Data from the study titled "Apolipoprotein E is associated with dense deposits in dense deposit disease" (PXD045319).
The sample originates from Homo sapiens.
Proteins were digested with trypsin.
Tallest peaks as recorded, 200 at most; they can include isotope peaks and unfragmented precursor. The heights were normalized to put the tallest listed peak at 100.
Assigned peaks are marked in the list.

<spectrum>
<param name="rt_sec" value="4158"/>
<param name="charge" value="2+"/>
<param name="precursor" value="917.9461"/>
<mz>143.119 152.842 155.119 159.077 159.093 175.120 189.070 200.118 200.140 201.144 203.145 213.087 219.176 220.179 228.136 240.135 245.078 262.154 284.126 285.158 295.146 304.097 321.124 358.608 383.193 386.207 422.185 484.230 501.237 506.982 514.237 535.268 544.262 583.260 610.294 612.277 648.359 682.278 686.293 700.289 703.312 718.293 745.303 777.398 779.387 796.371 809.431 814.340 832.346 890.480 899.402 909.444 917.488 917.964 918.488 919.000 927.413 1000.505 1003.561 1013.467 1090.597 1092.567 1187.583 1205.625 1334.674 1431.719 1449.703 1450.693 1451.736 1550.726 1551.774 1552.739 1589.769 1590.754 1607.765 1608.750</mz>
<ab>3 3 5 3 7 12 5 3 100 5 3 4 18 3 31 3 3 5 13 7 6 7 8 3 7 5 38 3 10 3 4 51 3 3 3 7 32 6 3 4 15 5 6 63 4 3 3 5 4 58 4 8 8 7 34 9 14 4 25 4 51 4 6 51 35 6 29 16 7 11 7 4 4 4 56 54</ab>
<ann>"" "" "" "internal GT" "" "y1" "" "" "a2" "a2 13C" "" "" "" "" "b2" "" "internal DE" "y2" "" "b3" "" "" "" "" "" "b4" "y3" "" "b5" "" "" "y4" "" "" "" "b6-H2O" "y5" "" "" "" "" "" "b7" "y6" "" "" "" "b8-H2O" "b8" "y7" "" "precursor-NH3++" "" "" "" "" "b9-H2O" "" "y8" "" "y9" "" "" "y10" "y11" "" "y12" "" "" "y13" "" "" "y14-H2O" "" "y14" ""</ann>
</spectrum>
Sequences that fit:
1) [Carbamidomethyl]-GLGTDEDSLIEIIC[Carbamidomethyl]SR (tentative)
Observed mass: 1833.878 Da